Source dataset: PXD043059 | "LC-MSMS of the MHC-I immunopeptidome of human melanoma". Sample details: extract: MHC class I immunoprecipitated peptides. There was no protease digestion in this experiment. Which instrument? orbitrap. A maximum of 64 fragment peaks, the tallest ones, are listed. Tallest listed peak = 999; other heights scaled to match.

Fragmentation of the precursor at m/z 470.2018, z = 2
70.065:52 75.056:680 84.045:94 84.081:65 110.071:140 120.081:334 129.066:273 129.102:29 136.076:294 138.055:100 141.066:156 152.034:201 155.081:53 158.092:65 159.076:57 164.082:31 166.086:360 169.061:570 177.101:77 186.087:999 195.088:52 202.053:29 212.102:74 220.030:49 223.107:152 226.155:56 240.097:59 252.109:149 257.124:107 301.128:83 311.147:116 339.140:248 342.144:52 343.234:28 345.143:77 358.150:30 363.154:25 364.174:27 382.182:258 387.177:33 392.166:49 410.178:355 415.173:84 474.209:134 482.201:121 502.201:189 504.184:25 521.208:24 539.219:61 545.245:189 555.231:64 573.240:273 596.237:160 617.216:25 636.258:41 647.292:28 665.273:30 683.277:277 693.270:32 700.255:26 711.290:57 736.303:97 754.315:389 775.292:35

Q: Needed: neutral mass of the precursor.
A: With 1.00728 as the proton mass, (m/z − 1.00728) × 2 = 938.389 Da.

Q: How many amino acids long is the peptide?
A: A total of 9 residues.

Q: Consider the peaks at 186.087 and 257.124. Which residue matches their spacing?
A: The match is alanine (A): gap 71.037, residue mass 71.037.

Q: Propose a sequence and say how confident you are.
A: GQASGGHYY, very strong

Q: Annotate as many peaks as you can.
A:
  84.045 immonium Q-NH3
  110.071 immonium H
  136.076 immonium Y
  158.092 a2
  169.061 b2-NH3
  186.087 b2
  240.097 b3-NH3
  252.109 int(GGH)
  257.124 b3
  339.140 int(SGGH)
  342.144 y6 2+
  345.143 y2
  358.150 int(GHY)
  415.173 int(GGHY)
  482.201 y3
  539.219 y4
  596.237 y5
  665.273 y6-H2O
  683.277 y6
  736.303 y7-H2O
  754.315 y7

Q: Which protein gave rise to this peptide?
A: Ubiquitin carboxyl-terminal hydrolase 9X (USP9X, Q93008), residues 1873 to 1881; number of other genes with the same peptide: 1.